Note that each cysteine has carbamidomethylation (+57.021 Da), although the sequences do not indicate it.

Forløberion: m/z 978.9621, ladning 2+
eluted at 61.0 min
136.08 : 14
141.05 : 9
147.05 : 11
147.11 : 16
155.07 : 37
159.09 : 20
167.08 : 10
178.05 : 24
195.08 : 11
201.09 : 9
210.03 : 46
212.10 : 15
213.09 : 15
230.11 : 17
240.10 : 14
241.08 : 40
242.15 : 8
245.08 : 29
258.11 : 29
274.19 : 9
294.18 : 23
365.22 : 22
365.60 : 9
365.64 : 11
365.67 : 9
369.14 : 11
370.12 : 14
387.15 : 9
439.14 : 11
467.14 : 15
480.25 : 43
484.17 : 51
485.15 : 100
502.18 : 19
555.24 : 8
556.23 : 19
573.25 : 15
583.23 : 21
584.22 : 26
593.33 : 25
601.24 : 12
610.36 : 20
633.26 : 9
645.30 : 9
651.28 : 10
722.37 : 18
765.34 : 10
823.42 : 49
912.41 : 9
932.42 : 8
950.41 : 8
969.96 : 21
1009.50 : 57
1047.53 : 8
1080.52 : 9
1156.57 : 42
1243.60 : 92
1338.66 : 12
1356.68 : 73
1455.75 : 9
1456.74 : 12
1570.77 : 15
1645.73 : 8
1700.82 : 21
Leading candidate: QEEDVLSFWTEIDAFK
Certainty: confident, 99%
Mods: none | Molecular formula: C90H129N19O30 | Precursor error: -2.9 ppm | Bonds covered: 14 of 15 | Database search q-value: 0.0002 | Neutral mass: 1955.910 Da | Order taken from the database: Q1-E2
What each peak is:
y1: 147.11
W immonium: 159.09
a2: 230.11
b2-H2O: 240.10
b2-NH3: 241.08
int ED: 245.08
b2: 258.11
y2: 294.18
y3: 365.22
b3-H2O: 369.14
b3-NH3: 370.12
b3: 387.15
y4: 480.25
b4-H2O: 484.17
b4-NH3: 485.15
b4: 502.18
a5: 573.25
b5-H2O: 583.23
b5-NH3: 584.22
y5: 593.33
b5: 601.24
y6: 722.37
y7: 823.42
precursor-H2O++: 969.96
y8: 1009.50
y9: 1156.57
y10: 1243.60
y11-H2O: 1338.66
y11: 1356.68
y12: 1455.75
y13: 1570.77
b14-H2O: 1645.73

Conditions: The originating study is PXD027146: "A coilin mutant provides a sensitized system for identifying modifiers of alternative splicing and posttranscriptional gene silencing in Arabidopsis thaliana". This sample is of Arabidopsis thaliana origin. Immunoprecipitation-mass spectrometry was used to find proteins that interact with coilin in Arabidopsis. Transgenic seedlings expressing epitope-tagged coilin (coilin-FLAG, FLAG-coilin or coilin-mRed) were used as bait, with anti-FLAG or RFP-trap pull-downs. Experimental condition: strain: Col-0; material: seedlings; time: 2 weeks old. Peptides were generated by digestion with trypsin. Precursors were fragmented using HCD; instrument: Q Exactive.